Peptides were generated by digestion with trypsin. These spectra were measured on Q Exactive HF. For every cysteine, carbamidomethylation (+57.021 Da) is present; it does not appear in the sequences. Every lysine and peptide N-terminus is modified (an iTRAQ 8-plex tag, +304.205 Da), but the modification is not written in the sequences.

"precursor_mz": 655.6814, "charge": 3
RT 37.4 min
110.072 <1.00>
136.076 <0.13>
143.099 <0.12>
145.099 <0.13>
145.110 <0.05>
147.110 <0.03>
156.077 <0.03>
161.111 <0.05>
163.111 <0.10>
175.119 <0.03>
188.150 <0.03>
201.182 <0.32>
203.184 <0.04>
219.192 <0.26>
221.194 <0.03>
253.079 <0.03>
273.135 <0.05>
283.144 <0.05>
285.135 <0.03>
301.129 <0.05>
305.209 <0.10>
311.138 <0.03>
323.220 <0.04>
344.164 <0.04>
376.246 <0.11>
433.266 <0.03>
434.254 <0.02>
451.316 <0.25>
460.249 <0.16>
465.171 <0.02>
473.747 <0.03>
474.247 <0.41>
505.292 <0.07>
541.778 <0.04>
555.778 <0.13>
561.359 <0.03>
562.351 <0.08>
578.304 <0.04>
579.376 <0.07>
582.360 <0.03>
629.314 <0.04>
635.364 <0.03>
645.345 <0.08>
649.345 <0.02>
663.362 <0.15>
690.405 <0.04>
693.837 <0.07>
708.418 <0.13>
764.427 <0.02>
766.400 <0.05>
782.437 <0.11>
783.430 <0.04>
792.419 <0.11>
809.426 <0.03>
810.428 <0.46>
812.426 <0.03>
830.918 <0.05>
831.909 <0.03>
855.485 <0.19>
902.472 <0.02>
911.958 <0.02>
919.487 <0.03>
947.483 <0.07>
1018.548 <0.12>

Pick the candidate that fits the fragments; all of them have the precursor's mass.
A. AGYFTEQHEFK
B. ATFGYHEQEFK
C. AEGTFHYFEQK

The peptide is AEGTFHYFEQK (C). Matches (b and y ions) = 3 for A, 4 for B and 15 for C.

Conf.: 99%
Fragment assignments:
- y1 +K, 451.316
- y2 +Q, 579.376
- y3 +E, 708.418
- y4 +F, 855.485
- y5 +Y, 1018.548
- y6++ +H, 578.304
- b1 +A, 376.246
- b2 +E, 505.292
- b4 +GT, 663.362
- b5 +F, 810.428
- b6 +H, 947.483
- b6++, 474.247
- b7++ +Y, 555.778
- b8++ +F, 629.314
- b9++ +E, 693.837
- y2-NH3, 562.351
- y3-H2O, 690.405
- b4-H2O, 645.345
- b5-H2O, 792.419
- a4, 635.364
- a5, 782.437
- a6, 919.487
- int HY-CO, 273.135
- int YF-CO, 283.144
- int FH, 285.135
- int HY, 301.129
- int YF, 311.138
- imm. H, 110.072
- imm. Y, 136.076